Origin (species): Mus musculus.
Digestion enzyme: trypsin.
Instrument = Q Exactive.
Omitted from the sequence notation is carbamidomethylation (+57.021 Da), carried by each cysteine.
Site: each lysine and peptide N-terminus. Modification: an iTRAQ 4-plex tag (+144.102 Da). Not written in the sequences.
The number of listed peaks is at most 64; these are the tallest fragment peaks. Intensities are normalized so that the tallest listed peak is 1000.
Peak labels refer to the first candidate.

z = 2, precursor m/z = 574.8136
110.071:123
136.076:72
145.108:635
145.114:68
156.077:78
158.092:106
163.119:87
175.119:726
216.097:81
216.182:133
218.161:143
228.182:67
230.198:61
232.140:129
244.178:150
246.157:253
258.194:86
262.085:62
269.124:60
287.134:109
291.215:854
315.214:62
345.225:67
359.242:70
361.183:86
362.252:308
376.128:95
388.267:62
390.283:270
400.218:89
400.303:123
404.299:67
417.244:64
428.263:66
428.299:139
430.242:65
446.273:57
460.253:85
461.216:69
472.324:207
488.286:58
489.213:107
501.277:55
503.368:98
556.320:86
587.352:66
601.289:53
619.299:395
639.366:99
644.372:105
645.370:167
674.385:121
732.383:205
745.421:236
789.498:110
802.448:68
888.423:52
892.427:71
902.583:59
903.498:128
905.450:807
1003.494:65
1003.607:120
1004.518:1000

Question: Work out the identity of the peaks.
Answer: 175.12 = y1, 417.24 = y3, 644.37 = y5, 745.42 = y6, 905.45 = y7, 244.18 = b1, 619.30 = b4, 732.38 = b5, 158.09 = y1-NH3, 287.13 = y2-NH3, 400.22 = y3-NH3, 888.42 = y7-NH3, 601.29 = b4-H2O, 216.18 = a1, 376.13 = CTN internal, 489.21 = CTNI internal, 145.11 = whole tag

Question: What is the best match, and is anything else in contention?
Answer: {"VCTNIIER": 0.99}

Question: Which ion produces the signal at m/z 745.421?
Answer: The peak at m/z 745.421 belongs to y6, i.e. the last 6 residues (TNIIER), charge 1+.

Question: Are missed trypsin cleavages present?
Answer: None were missed.

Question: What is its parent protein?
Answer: Myoferlin (Myof, Q69ZN7), residues 408 to 415.

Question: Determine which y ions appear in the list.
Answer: y1, y3, y5, y6 and y7.